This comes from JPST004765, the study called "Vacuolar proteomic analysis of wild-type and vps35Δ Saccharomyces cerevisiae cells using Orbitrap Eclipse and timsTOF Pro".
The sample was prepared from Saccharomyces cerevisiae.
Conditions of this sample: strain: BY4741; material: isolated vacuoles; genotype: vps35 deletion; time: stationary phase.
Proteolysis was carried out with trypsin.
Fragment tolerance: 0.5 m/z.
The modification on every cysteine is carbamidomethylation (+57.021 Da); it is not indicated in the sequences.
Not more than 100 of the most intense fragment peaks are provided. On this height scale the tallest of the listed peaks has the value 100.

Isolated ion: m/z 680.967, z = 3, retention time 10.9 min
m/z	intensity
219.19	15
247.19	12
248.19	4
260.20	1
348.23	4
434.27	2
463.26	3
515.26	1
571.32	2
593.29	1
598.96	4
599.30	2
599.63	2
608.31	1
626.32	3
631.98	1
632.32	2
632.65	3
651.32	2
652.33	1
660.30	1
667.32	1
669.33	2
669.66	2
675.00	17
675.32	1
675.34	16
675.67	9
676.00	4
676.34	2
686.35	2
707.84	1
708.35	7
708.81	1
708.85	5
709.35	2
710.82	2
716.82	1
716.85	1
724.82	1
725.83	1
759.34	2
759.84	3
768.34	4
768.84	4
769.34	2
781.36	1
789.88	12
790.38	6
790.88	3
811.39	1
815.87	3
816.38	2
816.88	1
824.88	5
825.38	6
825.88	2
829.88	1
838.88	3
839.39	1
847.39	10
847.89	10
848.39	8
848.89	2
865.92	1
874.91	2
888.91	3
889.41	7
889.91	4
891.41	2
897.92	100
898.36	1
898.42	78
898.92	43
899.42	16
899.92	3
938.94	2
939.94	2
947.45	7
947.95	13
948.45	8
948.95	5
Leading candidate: FVTDYNSERQDDHSSLQ
How sure: 0.99
Alternative assignments: none
Formula: C85H125N25O34
Share of listed intensity explained: 36%
Bonds covered: 5 of 16
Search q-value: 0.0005
Protein's organism: Saccharomyces cerevisiae
Precursor neutral mass: 2039.879 Da
Assignments:
m/z 219.19: a2
m/z 247.19: b2
m/z 348.23: b3
m/z 463.26: b4
m/z 626.32: b5
m/z 675.00: precursor-H2O 3+
m/z 708.35: y12 2+
m/z 789.88: y13 2+
m/z 847.39: y14 2+
m/z 897.92: y15 2+
m/z 947.45: y16 2+